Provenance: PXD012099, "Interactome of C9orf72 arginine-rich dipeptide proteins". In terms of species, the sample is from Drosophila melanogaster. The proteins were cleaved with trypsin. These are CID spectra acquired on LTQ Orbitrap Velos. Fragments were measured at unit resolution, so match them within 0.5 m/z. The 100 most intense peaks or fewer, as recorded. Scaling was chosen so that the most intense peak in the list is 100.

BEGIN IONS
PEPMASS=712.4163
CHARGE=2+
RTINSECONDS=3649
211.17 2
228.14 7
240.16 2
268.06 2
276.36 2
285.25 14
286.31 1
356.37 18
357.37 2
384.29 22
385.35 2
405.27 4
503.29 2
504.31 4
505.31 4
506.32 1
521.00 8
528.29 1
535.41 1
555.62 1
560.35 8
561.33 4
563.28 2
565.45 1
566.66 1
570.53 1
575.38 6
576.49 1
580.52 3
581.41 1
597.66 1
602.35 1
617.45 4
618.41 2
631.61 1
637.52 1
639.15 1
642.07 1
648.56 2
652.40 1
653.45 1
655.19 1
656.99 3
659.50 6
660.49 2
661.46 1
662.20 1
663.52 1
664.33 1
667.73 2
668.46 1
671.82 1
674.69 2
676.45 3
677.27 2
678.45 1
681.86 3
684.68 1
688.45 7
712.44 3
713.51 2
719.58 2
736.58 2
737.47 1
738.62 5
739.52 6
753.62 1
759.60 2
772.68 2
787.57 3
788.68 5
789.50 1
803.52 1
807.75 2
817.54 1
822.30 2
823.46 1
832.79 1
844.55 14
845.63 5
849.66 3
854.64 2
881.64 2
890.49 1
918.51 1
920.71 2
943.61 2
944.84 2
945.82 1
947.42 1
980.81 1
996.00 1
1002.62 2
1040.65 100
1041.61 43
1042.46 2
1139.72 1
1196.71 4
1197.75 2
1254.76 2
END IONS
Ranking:
1. (+57.02)-LGGVPVGVIAVETR (75%)
Neutral mass: 1422.818 Da
Explained peaks:
b2-NH3	211.17
b2	228.14
b3	285.25
a4	356.37
b4	384.29
b4 iso1	385.35
y3	405.27
y4	504.31
y10^2	521.00
y5	575.38
y5 iso1	576.49
b6	580.52
b6 iso1	581.41
y6	688.45
b8	736.58
b8 iso1	737.47
y7	787.57
y8	844.55
y8 iso1	845.63
b9	849.66
y9	943.61
b11-NH3	1002.62
y10	1040.65
y10 iso1	1041.61
y12	1196.71
y12 iso1	1197.75